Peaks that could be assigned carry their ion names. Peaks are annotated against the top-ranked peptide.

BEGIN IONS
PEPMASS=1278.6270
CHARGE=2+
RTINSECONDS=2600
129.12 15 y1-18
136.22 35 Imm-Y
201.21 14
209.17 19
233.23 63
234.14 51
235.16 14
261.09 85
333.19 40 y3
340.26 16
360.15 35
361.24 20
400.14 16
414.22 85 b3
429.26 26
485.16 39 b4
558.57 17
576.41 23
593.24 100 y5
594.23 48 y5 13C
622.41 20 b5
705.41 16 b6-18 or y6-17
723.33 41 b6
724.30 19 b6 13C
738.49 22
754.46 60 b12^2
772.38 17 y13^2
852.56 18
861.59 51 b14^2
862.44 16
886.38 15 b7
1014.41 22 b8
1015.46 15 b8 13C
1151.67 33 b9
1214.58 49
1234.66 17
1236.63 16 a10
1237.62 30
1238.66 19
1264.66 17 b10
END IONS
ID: LYHAHTYQHLQDVDIEPYVSK (secure, 99%)
Molecular formula: C117H170N30O35; Monoisotopic mass: 2555.2445 Da; Precursor mass error: -2.0 ppm; Organism: Homo sapiens; Neutral mass: 2555.239 Da; Order not shown by the fragments: L1-H3, Q11-D12, V13-D14, I15-E16, P17-Y18, V19-K21

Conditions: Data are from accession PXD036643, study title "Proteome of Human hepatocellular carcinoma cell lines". Sample source (organism): Homo sapiens. The sample: run type: fraction series; strain: HCCLM3; material: cultured cells; health: hepatocellular carcinoma; medium: DMEM with 10% fetal bovine serum; extract: whole-cell lysate tryptic peptides, high-pH reversed-phase fractionated; fraction: 4. Protease for the digest: trypsin. Instrument: Q Exactive HF, HCD. Fragment masses are of low resolution, good to about 0.5 m/z.